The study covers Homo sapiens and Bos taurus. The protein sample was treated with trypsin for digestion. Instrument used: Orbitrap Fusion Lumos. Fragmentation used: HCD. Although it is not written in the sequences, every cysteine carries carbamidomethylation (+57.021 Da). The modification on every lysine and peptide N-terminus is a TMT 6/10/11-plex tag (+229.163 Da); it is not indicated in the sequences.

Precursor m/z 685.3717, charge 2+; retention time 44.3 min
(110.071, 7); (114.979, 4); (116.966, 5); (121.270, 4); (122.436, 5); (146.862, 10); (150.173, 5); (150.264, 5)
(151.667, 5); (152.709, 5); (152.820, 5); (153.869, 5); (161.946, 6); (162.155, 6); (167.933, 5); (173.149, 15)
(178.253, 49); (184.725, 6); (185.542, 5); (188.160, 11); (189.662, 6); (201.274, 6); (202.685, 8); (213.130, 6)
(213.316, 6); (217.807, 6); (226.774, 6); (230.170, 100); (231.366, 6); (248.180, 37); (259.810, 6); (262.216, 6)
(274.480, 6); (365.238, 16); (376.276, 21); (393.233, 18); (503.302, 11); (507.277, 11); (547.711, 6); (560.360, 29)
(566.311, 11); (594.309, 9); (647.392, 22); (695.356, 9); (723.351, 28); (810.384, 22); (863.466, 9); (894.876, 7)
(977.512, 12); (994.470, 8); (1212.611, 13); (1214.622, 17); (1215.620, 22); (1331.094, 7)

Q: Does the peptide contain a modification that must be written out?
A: No.

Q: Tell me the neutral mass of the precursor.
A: Using (m/z − 1.00728) × 2, the mass is 1368.729 Da.

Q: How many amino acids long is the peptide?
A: A total of 8 residues.

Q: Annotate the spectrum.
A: 376.276 (y1) | 560.360 (y3) | 647.392 (y4) | 863.466 (y6) | 977.512 (y7) | 393.233 (b1) | 507.277 (b2) | 594.309 (b3) | 723.351 (b4) | 810.384 (b5) | 994.470 (b7) | 365.238 (a1) | 566.311 (a3) | 695.356 (a4) | 230.170 (tag ion)

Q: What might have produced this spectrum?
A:
#1 YNSESPSK, 99%

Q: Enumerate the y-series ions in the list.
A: y1, y3, y4, y6 and y7.

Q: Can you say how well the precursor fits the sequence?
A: The expected m/z is 685.3718, making the error -0.2 ppm.

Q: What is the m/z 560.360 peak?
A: m/z 560.360, ion y3, the last 3 residues (PSK), charge 1+.

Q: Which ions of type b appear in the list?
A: b1, b2, b3, b4, b5 and b7.